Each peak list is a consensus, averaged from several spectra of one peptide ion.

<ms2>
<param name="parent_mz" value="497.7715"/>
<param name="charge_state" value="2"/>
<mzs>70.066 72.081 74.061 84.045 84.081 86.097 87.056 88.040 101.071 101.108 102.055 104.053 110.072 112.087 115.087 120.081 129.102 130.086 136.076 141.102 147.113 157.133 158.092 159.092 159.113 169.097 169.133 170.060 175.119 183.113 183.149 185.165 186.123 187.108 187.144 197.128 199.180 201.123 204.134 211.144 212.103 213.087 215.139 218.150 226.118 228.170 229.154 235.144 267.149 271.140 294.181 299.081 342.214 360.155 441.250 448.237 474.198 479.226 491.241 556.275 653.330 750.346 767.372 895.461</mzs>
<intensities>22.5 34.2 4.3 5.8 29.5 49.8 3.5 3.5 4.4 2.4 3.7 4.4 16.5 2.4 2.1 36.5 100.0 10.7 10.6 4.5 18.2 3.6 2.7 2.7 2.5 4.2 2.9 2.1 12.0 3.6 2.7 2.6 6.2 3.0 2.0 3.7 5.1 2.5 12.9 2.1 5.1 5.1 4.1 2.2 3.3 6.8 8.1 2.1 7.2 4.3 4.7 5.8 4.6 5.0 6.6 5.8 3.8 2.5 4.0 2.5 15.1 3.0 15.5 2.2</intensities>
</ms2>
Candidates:
* VKNPDFFK (99%)
PTMs: none; Chemical formula: C48H71N11O12; Monoisotopic mass: 993.5284 Da; Share of listed intensity explained: 59%; Backbone bonds with an ion: 7 of 7; Source protein: Cyclopropane-fatty-acyl-phospholipid synthase (cfa, P0A9H7); Species: Escherichia coli; Order taken from the database: none
Matched peaks: [(70.07, "Imm-P"), (72.08, "Imm-V"), (84.08, "Imm-K-NH3"), (87.06, "Imm-N"), (88.04, "Imm-D"), (101.11, "Imm-K"), (120.08, "Imm-F"), (129.10, "y1-H2O+"), (130.09, "y1-NH3+"), (147.11, "y1+"), (211.14, "b2-NH3+"), (228.17, "b2+"), (294.18, "y2+"), (342.21, "b3+"), (360.16, "internal PDF"), (441.25, "y3+"), (448.24, "y7++"), (474.20, "internal NPDF"), (556.28, "y4+"), (653.33, "y5+"), (750.35, "y6-NH3+"), (767.37, "y6+"), (895.46, "y7+")]

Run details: Species sampled: Escherichia coli. The experiment used HCD for fragmentation.